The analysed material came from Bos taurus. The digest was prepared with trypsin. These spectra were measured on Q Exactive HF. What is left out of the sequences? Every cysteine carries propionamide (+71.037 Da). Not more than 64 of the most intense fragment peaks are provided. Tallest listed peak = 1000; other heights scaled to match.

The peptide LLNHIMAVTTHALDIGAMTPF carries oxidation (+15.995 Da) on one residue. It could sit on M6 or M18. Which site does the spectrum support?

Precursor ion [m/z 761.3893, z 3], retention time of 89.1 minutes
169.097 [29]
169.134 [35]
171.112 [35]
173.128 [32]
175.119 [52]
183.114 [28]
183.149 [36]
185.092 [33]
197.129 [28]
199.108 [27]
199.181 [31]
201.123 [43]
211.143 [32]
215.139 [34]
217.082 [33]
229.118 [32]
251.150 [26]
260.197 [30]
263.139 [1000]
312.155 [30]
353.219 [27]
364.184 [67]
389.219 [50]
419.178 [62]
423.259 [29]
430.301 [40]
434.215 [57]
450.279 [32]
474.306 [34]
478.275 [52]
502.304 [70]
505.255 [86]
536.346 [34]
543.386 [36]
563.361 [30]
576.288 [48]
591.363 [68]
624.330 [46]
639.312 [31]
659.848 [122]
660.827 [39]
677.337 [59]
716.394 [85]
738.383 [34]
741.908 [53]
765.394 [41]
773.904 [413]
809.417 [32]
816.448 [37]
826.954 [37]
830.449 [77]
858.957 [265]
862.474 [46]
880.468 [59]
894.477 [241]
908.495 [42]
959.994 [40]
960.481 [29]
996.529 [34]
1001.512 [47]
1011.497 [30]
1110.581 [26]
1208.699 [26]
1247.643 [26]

Site: M6. Peptide: LLNHIM[+15.9949]AVTTHALDIGAMTPF. Modification at M6 explains b14^2+ at 773.904, b16^2+ at 858.957 and b17^2+ at 894.477; modification at M18 does not.

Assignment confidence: near certain
Matched peaks:
| m/z | ion |
|---|---|
| 171.11 | internal AV |
| 173.13 | internal VT-CO |
| 183.11 | internal VT-H2O |
| 199.11 | internal TP |
| 199.18 | a2 |
| 201.12 | internal VT |
| 229.12 | internal LD |
| 251.15 | internal HI |
| 263.14 | y2 |
| 364.18 | y3 |
| 450.28 | a4 |
| 478.28 | b4 |
| 563.36 | a5 |
| 591.36 | b5 |
| 624.33 | b11^2+ |
| 659.85 | b12^2+ |
| 716.39 | b13^2+ |
| 738.38 | b6 |
| 765.39 | b14-NH3^2+ |
| 773.90 | b14^2+ |
| 830.45 | b15^2+ |
| 858.96 | b16^2+ |
| 894.48 | b17^2+ |
| 908.50 | b8 |
| 959.99 | b18^2+ |
| 1001.51 | b19-H2O^2+ |
| 1110.58 | b10 |
| 1247.64 | b11 |